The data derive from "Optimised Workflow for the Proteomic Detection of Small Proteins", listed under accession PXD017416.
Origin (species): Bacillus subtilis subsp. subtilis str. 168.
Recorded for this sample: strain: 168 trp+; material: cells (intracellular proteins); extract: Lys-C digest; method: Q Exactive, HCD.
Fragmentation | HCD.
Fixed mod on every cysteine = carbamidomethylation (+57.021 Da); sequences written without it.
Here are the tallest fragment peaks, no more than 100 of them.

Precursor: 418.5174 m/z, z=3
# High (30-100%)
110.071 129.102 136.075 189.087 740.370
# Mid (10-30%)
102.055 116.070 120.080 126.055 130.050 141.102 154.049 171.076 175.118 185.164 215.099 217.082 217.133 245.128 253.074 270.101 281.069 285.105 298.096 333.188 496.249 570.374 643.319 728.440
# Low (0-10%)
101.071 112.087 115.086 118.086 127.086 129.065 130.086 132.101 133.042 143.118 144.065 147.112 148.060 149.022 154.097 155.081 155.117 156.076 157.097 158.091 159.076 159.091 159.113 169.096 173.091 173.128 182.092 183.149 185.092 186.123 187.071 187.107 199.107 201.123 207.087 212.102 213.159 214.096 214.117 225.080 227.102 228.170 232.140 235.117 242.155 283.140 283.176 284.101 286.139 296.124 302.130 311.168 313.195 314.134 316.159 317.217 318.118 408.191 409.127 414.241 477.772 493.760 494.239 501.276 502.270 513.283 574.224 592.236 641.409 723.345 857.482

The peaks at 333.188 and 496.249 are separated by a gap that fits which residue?
The distance between the peaks is 163.061, which fits the residue mass of tyrosine (Y), 163.063.

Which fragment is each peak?
102.06 = imm(E) | 110.07 = imm(H) | 112.09 = imm(R-NH3) | 120.08 = imm(F) | 133.04 = imm(C(cam)) | 136.08 = imm(Y) | 158.09 = y_1-NH3+ | 175.12 = y_1+ | 189.09 = a_2+ | 217.08 = b_2+ | 232.14 = y_2+ | 316.16 = y_3-NH3+ | 333.19 = y_3+ | 408.19 = internal PFY | 496.25 = y_4+ | 643.32 = y_5+ | 723.35 = y_6-NH3+ | 740.37 = y_6+

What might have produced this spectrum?
SECHPFYTGR
Conf.: almost certain, 99%
Next best: none in contention

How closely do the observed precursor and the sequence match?
Calc. m/z 418.5171, error +0.7 ppm.

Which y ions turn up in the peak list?
y1, y2, y3, y4, y5 and y6.